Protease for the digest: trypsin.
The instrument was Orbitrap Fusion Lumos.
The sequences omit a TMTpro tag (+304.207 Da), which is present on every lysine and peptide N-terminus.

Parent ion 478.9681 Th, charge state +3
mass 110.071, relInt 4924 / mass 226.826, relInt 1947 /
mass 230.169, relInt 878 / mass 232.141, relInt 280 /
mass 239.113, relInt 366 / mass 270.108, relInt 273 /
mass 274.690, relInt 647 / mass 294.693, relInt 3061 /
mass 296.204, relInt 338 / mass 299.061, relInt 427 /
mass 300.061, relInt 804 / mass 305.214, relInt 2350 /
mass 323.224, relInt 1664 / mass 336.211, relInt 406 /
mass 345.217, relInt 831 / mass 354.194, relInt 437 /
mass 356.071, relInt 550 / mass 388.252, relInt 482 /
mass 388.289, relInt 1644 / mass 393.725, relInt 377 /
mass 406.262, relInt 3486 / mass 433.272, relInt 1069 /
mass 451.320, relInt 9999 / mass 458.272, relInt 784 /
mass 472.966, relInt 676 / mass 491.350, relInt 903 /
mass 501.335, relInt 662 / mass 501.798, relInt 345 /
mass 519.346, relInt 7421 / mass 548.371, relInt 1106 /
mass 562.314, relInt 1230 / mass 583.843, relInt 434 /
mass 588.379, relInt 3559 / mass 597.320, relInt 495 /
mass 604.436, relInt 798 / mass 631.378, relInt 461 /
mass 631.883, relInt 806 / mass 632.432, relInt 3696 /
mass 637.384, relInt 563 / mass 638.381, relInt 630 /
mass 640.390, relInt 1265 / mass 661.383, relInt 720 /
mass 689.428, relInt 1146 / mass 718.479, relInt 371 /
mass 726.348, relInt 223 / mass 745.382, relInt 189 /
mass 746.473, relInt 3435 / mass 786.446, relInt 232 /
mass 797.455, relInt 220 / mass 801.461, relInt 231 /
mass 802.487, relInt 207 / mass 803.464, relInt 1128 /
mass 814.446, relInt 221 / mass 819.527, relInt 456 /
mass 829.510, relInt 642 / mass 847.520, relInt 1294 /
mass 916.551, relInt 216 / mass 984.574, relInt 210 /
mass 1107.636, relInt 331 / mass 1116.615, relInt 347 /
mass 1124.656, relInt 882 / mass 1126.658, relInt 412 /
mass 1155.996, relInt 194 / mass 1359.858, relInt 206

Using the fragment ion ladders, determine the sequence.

Precursor (3+) at m/z 478.9681: neutral mass 1433.882 Da.

Beginning at water plus a proton (19.018), read the y ions from the C-terminus:
y1 451.320: +432.302 = K(+304.21)
y2 588.379: +137.059 = H
y3 689.428: +101.049 = T
y4 803.464: +114.036 = N
y5 916.551: +113.087 = L/I
Delta mass, final y ion to intact peptide (MH+): 518.34 = tentatively L/I + T, after taking off the terminal +304.21, order unknown

b-ion series, N-terminus onward, starting at 1.007 (a proton):
b1 406.262: +405.255 = T with the terminal +304.21
b2 519.346: +113.084 = L/I
b3 632.432: +113.086 = L/I
b4 746.473: +114.041 = N
b5 847.520: +101.047 = T
b6 984.574: +137.054 = H
End of the b ladder to MH+ - H2O: 432.31 = K(+304.21)

With a calculated mass of 1433.885 Da, TLINTHK is the matched peptide. Telling L from I takes more than these masses.

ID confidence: very strong, 99%
Peak identities:
110.071	H immonium
239.113	int(TH)
294.693	y2²⁺
305.214	tag ion
336.211	y3-H2O²⁺
345.217	y3²⁺
393.725	y4-NH3²⁺
406.262	b1
451.320	y1
472.966	parent-H2O³⁺
491.350	a2
501.335	b2-H2O
519.346	b2
588.379	y2
604.436	a3
632.432	b3
689.428	y3
718.479	a4
746.473	b4
786.446	y4-NH3
803.464	y4
819.527	a5
829.510	b5-H2O
847.520	b5
916.551	y5
984.574	b6